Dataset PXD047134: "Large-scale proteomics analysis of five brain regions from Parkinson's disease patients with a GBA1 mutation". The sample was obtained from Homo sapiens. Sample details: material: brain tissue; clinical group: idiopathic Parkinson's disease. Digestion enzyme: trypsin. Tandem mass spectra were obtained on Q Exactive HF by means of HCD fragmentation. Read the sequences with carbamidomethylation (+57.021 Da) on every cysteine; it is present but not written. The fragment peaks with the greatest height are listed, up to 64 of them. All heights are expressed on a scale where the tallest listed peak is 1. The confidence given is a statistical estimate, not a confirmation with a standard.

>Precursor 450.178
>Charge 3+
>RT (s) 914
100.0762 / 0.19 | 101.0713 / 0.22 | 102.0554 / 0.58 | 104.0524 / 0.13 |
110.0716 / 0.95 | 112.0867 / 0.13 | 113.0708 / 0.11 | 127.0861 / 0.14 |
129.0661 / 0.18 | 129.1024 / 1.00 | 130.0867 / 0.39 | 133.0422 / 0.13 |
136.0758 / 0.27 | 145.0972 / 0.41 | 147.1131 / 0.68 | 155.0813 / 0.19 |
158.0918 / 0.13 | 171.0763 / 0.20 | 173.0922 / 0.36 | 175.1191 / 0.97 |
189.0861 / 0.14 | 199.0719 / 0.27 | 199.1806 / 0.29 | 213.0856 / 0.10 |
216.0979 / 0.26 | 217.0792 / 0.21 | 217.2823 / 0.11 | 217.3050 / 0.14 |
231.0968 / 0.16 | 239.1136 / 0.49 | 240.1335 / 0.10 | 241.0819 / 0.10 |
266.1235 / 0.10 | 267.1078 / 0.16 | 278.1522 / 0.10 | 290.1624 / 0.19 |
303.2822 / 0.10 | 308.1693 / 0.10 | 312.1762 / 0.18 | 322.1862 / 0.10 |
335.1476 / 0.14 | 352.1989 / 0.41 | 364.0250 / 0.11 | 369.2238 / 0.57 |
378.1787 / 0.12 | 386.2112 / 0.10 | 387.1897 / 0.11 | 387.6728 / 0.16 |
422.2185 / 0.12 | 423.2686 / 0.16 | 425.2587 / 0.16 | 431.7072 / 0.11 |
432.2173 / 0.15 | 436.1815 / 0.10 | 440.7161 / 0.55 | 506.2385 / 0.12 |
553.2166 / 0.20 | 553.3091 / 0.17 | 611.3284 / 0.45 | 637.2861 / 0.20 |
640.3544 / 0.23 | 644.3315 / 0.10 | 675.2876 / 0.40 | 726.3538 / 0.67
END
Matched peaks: y1 +K (147.1131) | y3 +CA (378.1787) | y4 +Q (506.2385) | y5 +M (637.2861) | y6 2+ +H (387.6728) | y9 2+ +GCN (553.2166) | y1-H2O (129.1024) | y1-NH3 (130.0867) | y7-NH3 2+ (436.1815) | a2 (216.0979) | imm. Q (101.0713) | imm. E (102.0554) | imm. M (104.0524) | imm. H (110.0716) | imm. C(cam) (133.0422)
Interpretation: NEGCNHMQCAK 99%
Modifications: only the fixed ones
Formula: C50H81N19O19S3
Calculated monoisotopic mass: 1347.5118 Da
Share of listed intensity explained: 32%
Taxon: Homo sapiens
Residues whose order the peaks leave open: N1-E2, G3-N5, C9-A10